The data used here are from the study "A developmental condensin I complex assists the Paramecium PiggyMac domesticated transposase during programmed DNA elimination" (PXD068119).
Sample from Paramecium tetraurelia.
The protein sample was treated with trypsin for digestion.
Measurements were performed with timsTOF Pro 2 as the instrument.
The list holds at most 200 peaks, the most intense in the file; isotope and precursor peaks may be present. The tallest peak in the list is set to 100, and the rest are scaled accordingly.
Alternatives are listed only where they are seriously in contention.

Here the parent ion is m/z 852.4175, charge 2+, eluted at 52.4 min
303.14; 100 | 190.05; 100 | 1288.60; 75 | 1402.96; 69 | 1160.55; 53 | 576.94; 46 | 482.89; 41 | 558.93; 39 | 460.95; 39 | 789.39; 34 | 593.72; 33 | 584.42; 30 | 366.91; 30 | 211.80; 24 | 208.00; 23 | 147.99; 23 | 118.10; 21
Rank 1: [Acetyl]-M[Oxidation]ILQQDLEEDQKR 0.90
Molecular formula: C70H118N20O27S
Calculated mass: 1702.8196 Da
Mass error: +0.5 ppm
Matched intensity: 42%
Cleavages seen: 4 of 12
From protein: Uncharacterized protein (GSPATT00007123001, A0CDP4)
Position in protein: 1-13
Species: Paramecium tetraurelia
Observed mass: 1702.820 Da
Interpreted peaks: 1160.55 = y_9 | 1288.60 = y_10 | 190.05 = b_1 | 303.14 = b_2